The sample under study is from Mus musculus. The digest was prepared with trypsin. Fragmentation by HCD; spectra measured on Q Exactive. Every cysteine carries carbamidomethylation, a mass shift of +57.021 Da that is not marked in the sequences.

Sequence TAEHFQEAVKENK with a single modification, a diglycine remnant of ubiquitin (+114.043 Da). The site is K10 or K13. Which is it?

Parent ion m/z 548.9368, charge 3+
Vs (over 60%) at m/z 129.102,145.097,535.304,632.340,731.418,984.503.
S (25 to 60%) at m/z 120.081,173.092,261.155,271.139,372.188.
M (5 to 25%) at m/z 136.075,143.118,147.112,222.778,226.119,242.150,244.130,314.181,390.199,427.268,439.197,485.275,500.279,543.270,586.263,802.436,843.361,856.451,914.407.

The modified site is K10, giving TAEHFQEAVK[GG]ENK. Take y1 at 147.112 and y3 at 390.199: this evidence fits K10 and not K13.

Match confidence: high, 99%
Ions assigned: immonium F = 120.081; y1-H2O = 129.102; a2 = 145.097; y1 = 147.112; b2 = 173.092; y2-NH3 = 244.130; y2 = 261.155; y3-H2O = 372.188; y3 = 390.199; b4 = 439.197; precursor-NH3 3+ = 543.270; b5 = 586.263; y4 = 632.340; y5 = 731.418; y6 = 802.436; b7 = 843.361; b8 = 914.407